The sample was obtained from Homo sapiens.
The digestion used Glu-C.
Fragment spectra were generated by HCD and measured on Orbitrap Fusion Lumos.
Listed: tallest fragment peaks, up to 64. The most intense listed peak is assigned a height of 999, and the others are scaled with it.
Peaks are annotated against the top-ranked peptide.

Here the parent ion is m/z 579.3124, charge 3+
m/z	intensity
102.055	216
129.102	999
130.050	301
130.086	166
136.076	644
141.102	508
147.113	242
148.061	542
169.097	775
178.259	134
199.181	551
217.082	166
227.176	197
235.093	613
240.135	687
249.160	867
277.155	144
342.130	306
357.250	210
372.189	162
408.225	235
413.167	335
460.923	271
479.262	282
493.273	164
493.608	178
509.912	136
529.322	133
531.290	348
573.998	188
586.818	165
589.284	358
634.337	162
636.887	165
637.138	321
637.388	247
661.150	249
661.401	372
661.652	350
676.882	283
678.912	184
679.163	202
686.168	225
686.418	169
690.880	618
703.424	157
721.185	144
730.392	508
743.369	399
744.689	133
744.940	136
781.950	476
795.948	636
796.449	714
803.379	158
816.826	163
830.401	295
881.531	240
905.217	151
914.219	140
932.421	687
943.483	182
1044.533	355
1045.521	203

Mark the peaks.
y1 = 148.061; y4 = 531.290; y6 = 743.369; y6^2+ = 372.189; y7 = 830.401; y8 = 943.483; y9 = 1044.533; y10^2+ = 586.818; y13^2+ = 730.392; b2 = 277.155; y1-18 = 130.050; a2 = 249.160; imm(E) = 102.055; imm(Y) = 136.076

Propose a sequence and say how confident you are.
YISTVKTLSPDQRVE (0.99)

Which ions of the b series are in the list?
b2.

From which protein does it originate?
Inhibitor of growth protein 5 (ING5, Q8WYH8), residues 49 to 63.

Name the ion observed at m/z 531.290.
The peak at m/z 531.290 comes from y4, that is, the last 4 residues (QRVE), charge 1+.

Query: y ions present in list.
y1, y4, y6, y7, y8, y9, y10 and y13.